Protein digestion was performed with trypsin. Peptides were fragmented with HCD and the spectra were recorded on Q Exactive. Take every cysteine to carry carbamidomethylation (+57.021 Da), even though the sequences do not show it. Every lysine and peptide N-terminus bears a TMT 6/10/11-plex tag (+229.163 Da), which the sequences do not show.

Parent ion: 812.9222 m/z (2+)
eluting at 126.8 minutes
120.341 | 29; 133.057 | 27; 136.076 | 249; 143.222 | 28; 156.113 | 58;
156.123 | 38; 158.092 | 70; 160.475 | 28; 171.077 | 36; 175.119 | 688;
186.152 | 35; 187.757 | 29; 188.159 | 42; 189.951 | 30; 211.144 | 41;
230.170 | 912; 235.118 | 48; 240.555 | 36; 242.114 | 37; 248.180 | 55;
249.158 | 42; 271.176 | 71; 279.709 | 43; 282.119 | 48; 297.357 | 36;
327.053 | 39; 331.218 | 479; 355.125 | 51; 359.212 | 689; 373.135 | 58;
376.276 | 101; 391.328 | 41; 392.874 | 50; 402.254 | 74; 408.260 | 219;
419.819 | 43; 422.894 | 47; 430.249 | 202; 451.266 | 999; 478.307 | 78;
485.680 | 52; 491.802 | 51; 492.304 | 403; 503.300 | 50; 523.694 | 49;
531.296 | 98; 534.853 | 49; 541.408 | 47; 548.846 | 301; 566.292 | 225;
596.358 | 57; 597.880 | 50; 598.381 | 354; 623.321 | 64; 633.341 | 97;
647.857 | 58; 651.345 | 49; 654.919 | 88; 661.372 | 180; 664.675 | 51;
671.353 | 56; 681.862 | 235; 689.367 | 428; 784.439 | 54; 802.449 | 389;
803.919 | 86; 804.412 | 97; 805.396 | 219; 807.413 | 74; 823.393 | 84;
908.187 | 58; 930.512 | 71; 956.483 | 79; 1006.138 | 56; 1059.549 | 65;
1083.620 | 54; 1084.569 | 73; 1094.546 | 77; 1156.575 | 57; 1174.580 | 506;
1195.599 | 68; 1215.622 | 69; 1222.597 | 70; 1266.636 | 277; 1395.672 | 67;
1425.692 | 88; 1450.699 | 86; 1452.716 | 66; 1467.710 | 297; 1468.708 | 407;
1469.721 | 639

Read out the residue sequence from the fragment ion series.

The precursor appears at m/z 812.9222 with charge 2+; its neutral mass is 1623.830 Da.

y series, read from the C-terminus, beginning at water plus a proton (19.018):
y1 175.119: +156.101 = R
y3 451.266: +276.147 = a mass that would fit L/I + Y
y4 566.292: +115.026 = D
y6 823.393: +257.101 = a mass that would fit A + W, or C(+57.02) + P, or E + Q
y? 1094.546: +271.153 = unidentified residues
y? 1195.599: +101.053 = T
y? 1266.636: +71.037 = A
MH+ exceeds the last y ion by 358.20, corresponding to E with the terminal +229.16

b ladder from the N-terminus, baseline proton = 1.007:
b1 359.212: +358.205 = E with the terminal +229.16
b2 430.249: +71.037 = A
b3 531.296: +101.047 = T
b5 689.367: +158.071 = a mass that would fit A + S, or G + T
b6 802.449: +113.082 = L/I
b7 930.512: +128.063 = Q
b8 1059.549: +129.037 = E
b9 1174.580: +115.031 = D
From the last b ion up to MH+ less water: 432.25 = unidentified residues

So far the sequence reads EAT<gap 158.071>LQED<gap 276.147>R, with masses in place of the unread parts. Leu and Ile weigh the same, so both are written L.

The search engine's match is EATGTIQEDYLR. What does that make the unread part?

The gap of 158.071 is GT, calculated 158.069.
The gap of 276.147 is YL, calculated 276.147.
Whole peptide: calculated 1623.831 Da, measured 1623.830.

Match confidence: 99%
Annotation:
y1 175.119
y3 451.266
y4 566.292
y6 823.393
y9 1094.546
y10 1195.599
y11 1266.636
b1 359.212
b2 430.249
b3 531.296
b5 689.367
b6 802.449
b7 930.512
b8 1059.549
b9 1174.580
y1-NH3 158.092
y2-NH3 271.176
b5-H2O 671.353
b6-H2O 784.439
b9-H2O 1156.575
a1 331.218
a2 402.254
a3 503.300
a5 661.372
p-H2O++ 803.919
p-NH3++ 804.412
internal QED-H2O 355.125
internal QED 373.135
imm Y 136.076
tag ion 230.170